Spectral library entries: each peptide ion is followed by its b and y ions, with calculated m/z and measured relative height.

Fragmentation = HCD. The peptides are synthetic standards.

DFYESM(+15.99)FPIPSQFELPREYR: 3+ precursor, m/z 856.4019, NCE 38
175.119	21	y1
263.103	36	b2
338.182	42	y2
417.235	4	y6++
426.166	7	b3
467.225	4	y3
555.209	2	b4
555.291	2	y8++
619.320	2	y9++
662.836	4	y10++
711.362	100	y11++
720.379	7	y5
767.904	10	y12++
816.431	78	y13++
833.463	8	y6
889.965	21	y14++
963.483	2	y15++
1006.999	4	y16++
1071.520	2	y17++
1109.574	4	y8
1421.717	11	y11

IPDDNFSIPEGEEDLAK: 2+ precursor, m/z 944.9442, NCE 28
147.113	4	y1
211.144	2	b2
218.150	4	y2
326.171	2	b3
331.234	4	y3
441.198	4	b4
446.261	3	y4
555.241	4	b5
575.304	3	y5
702.309	7	b6
761.368	7	y7
789.341	12	b7
888.402	23	y16++
890.410	2	y8
902.425	22	b8
987.463	100	y9
1100.547	8	y10
1128.521	2	b10
1187.579	15	y11
1334.647	4	y12
1448.690	2	y13
1558.654	2	b14
1563.717	1	y14
1678.744	2	y15

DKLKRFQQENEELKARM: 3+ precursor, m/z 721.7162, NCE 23
150.058	13	y1
244.129	32	b2
374.213	16	y6++
495.755	26	y8++
505.292	18	y4
587.322	37	b9++
618.376	39	y5
644.344	24	b10++
688.335	26	y11++
708.865	63	b11++
747.418	45	y6
773.386	66	b12++
829.928	58	b13++
839.920	29	y13++
893.976	32	b14++
903.968	50	y14++
960.510	100	y15++
990.504	29	y8

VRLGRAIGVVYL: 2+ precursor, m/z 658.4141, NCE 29
132.102	8	y1
256.177	22	b2
295.165	86	y2
369.261	4	b3
383.756	10	b7++
394.234	10	y3
412.267	5	b8++
461.801	21	b9++
511.335	76	b10++
582.383	7	b5
592.867	100	b11++
608.880	10	y11++
653.421	4	b6
947.567	7	y9
1021.663	5	b10
1060.651	35	y10

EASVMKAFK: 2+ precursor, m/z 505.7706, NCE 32
147.113	51	y1
201.087	22	b2
288.119	8	b3
294.181	25	y2
312.681	5	y5++
362.215	13	y6++
365.218	41	y3
387.187	1	b4
405.731	34	y7++
441.249	22	y8++
493.313	40	y4
624.354	100	y5
717.360	5	b7
723.422	24	y6
810.454	65	y7
864.428	4	b8
881.491	7	y8

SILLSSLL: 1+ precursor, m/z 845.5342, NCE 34
201.123	52	b2
245.186	6	y2
314.207	100	b3
332.218	1	y3
419.250	2	y4
427.292	25	b4
514.324	10	b5
532.334	2	y5
601.356	4	b6

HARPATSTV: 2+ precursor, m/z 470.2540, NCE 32
110.071	100	immonium H
118.086	27	y1
209.103	25	b2
219.134	62	y2
267.151	10	b5++
317.675	25	b6++
361.191	36	b7++
365.204	20	b3
366.206	8	y7++
411.714	34	b8++
533.294	11	b5
575.304	8	y6
634.342	20	b6
721.374	46	b7
731.405	25	y7
802.442	70	y8
822.422	16	b8

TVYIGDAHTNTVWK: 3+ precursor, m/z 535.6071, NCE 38
147.113	100	y1
201.123	97	b2
333.192	77	y2
364.187	7	b3
443.233	8	y7++
478.751	12	y8++
533.308	7	y4
536.265	10	y9++
564.775	31	y10++
621.317	22	y11++
647.351	11	y5
702.849	7	y12++
748.399	30	y6
885.458	11	y7
956.495	9	y8
1072.506	7	b10
1128.543	33	y10

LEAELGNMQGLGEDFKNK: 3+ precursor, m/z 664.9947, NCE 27
131.081	2	y2++
147.113	6	y1
243.134	49	b2
261.156	6	y2
314.171	11	b3
389.251	3	y3
419.209	2	y7++
443.214	8	b4
504.261	2	y9++
536.319	5	y4
556.298	2	b5
568.291	1	y10++
633.811	3	y11++
651.346	3	y5
690.832	7	y12++
719.343	35	y13++
727.362	2	b7
775.885	33	y14++
837.410	16	y7
840.406	19	y15++
858.403	5	b8
866.914	3	b16++
875.925	100	y16++
940.446	20	y17++
950.494	2	y8
1007.516	12	y9
1043.483	2	b10
1135.574	3	y10
1266.615	2	y11
1437.679	2	y13

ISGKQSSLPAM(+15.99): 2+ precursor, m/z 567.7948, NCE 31
166.053	39	y1
201.123	6	b2
237.090	18	y2
334.143	100	y3
447.227	6	y4
485.272	1	b10++
511.253	2	y10++
514.298	4	b5
601.330	11	b6
621.291	1	y6
688.362	14	b7
801.446	32	b8
934.466	6	y9
969.536	4	b10
1021.498	9	y10

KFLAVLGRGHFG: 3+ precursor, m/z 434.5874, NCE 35
223.108	80	y2
276.171	12	b2
360.167	6	y3
372.201	18	y7++
389.255	14	b3
417.188	6	y4
421.735	43	y8++
457.254	57	y9++
460.292	16	b4
513.796	55	y10++
540.327	29	b10++
559.360	12	b5
573.289	6	y5
587.330	26	y11++
630.311	82	y6
743.395	100	y7
842.463	51	y8
913.500	80	y9
1026.584	6	y10

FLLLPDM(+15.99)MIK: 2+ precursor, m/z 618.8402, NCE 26
261.160	46	b2
374.244	55	b3
375.680	10	y6++
432.222	3	y7++
487.328	9	b4
538.273	3	y4
653.300	1	y5
750.352	100	y6
863.437	27	y7
976.521	40	y8
1089.605	2	y9

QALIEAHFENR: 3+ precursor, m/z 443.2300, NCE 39
175.119	26	y1
200.103	4	b2
289.162	43	y2
313.187	2	b3
351.670	56	y5++
387.188	12	y6++
418.204	32	y3
451.709	9	y7++
508.251	7	y8++
565.273	100	y4
702.332	21	y5
773.369	17	y6
902.411	18	y7
1015.496	2	y8